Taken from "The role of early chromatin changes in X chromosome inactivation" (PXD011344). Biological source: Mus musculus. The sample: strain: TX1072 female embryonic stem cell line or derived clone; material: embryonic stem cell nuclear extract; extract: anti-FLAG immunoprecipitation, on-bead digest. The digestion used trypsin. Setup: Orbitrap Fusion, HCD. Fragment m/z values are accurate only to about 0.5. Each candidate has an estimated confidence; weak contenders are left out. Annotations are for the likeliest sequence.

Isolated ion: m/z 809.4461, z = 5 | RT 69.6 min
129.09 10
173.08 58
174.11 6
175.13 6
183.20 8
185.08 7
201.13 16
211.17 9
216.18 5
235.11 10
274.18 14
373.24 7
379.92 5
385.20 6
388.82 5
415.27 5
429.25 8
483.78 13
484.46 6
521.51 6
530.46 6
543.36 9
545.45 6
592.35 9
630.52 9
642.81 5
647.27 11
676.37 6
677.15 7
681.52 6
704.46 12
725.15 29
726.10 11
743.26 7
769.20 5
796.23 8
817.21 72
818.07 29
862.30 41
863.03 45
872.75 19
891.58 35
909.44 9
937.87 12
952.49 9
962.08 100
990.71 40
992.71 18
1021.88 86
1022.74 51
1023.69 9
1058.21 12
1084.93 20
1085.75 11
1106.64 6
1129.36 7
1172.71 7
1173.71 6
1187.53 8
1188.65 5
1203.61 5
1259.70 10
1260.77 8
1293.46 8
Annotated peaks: y2 (274.18); y12²⁺ (676.37); y13²⁺ (725.15); y15²⁺ (817.21); y19²⁺ (1021.88); y19³⁺ (681.52); y21²⁺ (1129.36); y22³⁺ (796.23); y24³⁺ (862.30); y25³⁺ (891.58); y28³⁺ (990.71); b2 (201.13); b11 (1172.71); b12 (1259.70); b12²⁺ (630.52); y3-H2O (385.20); b2-H2O (183.20); b19-H2O²⁺ (992.71); a2 (173.08); b18²⁺ or y17²⁺ (937.87); y8-NH3 or y27-NH3³⁺ (952.49); b11 13C (1173.71); b12 13C (1260.77)
Best candidate: TVPLFPHPSVPSLSPTESKPALQPSPPTSPVRTPLEVR
Posterior probability: 0.99
Calculated mass: 4042.1892 Da | Explained intensity: 49% | Bond coverage: 13 of 37 | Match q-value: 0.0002 | Organism: Mus musculus | Precursor neutral mass: 4042.194 Da